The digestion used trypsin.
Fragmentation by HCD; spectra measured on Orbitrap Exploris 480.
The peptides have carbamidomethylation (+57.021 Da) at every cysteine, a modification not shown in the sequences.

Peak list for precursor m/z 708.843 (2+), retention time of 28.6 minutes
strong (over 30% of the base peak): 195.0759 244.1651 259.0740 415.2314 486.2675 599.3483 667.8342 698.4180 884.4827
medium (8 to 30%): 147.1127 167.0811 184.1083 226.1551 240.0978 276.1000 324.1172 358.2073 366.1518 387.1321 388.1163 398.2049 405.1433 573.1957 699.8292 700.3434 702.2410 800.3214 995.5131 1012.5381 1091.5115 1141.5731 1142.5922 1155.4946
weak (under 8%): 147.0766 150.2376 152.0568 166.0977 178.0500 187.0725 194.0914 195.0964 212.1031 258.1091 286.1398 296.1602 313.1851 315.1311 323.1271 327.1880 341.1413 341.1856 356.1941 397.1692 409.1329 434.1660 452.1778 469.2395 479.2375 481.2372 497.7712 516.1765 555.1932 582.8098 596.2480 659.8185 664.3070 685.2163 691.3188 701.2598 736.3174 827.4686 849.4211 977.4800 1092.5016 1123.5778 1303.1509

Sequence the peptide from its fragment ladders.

Precursor (2+) at m/z 708.843: neutral mass 1415.671 Da.

The y series goes from the C-terminus, and its starting value is water plus a proton (19.018):
y1 147.1127: +128.0949 = K
y2 244.1651: +97.0524 = P
y3 358.2073: +114.0422 = N
y4 415.2314: +57.0241 = G
y5 486.2675: +71.0361 = A
y6 599.3483: +113.0808 = L/I
y7 698.4180: +99.0697 = V
y8 827.4686: +129.0506 = E
y9 884.4827: +57.0141 = G
y10 1012.5381: +128.0554 = Q
y11 1141.5731: +129.0350 = E
Spacing between the final y ion and MH+: 275.11 = maybe M(+15.99) + Q; order not shown

The b series goes from the N-terminus, and its starting value is a proton (1.007):
b2 276.1000: +275.0927 = maybe M(+15.99) + Q; order not shown
b3 405.1433: +129.0433 = E

Reading, N- to C-terminus: [275.0927]EQGEVLAGNPK (unresolved stretches are given as masses). L stands for leucine or isoleucine, which have the same mass.

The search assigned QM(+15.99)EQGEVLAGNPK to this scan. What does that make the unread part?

275.0927 = QM(+15.99) (calculated 275.094)
Total: 1415.671 Da calculated, 1415.671 Da from the precursor.

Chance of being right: 99%
Annotated peaks: y1 (147.1127), int GE (187.0725), b2-CH4SO (212.1031), y2-H2O (226.1551), int EQ-H2O (240.0978), y2 (244.1651), int EQ (258.1091), b2-NH3 (259.0740), b2 (276.1000), int GEV (286.1398), int EQG (315.1311), y3-NH3 (341.1856), int LAGN (356.1941), y3 (358.2073), b3-H2O (387.1321), b3-NH3 (388.1163), y4-NH3 (398.2049), b3 (405.1433), y4 (415.2314), y5-NH3 (469.2395), y5 (486.2675), y10-H2O²⁺ (497.7712), b4-NH3 (516.1765), b5-NH3 (573.1957), y6 (599.3483), y7 (698.4180), precursor-H2O²⁺ (699.8292), b6-H2O (701.2598), b6-NH3 (702.2410), b7-H2O (800.3214), y8 (827.4686), y9 (884.4827), y10-NH3 (995.5131), y10 (1012.5381), y11-H2O (1123.5778), y11 (1141.5731), b11-H2O (1155.4946)